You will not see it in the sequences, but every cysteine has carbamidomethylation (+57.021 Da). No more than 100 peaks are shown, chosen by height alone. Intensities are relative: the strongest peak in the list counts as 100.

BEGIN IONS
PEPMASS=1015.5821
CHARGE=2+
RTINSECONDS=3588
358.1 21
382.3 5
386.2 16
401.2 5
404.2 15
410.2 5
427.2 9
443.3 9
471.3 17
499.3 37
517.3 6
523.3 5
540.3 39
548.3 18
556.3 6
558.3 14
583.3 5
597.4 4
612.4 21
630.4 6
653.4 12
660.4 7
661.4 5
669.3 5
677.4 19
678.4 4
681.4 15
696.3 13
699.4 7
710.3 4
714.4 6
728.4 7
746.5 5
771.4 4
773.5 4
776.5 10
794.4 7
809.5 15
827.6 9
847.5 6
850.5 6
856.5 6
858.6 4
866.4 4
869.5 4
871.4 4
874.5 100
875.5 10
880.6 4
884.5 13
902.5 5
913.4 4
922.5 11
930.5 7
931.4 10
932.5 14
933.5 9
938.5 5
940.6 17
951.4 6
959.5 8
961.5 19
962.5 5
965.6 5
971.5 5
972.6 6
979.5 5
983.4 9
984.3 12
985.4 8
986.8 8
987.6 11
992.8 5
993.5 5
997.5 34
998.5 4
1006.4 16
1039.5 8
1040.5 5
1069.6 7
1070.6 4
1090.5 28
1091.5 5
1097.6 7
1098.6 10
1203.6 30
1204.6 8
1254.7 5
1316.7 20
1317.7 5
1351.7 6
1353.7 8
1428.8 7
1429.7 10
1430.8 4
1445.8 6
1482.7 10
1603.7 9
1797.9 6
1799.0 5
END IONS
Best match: LSLLGTEIIENAVEFILR
Reliability: firm
Molecular formula: C93H156N22O28
Explained intensity: 33%
Bonds covered: 11 of 17
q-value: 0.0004
Observed mass: 2029.150 Da
Specificity: one end was not made by the enzyme
Order not shown by the fragments: L1-L4, G5-T6, I16-R18
Marked peaks: y3 401.2, b4 427.2, y4 548.3, y5-NH3 660.4, y5 677.4, y5 isotope 678.4, b7-H2O 696.3, b7 714.4, y6 776.5, b8-H2O 809.5, b8 827.6, y7 847.5, b9-H2O 922.5, b9 940.6, y8 961.5, y8 isotope 962.5, parent-H2O++ 1006.4, b10 1069.6, b10 isotope 1070.6, y9 1090.5, y9 isotope 1091.5, y10 1203.6, y10 isotope 1204.6, b12 1254.7, y11 1316.7, y11 isotope 1317.7, b13 1353.7, y12-NH3 1428.8, y12 1445.8, b14 1482.7, y14 1603.7

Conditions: The sample: run type: standard; material: synthetic tryptic peptide pool. How were the spectra acquired? On Orbitrap Fusion ETD, using CID. Fragments were measured at unit resolution, so match them within 0.5 m/z. Sample: chemically synthesised peptides.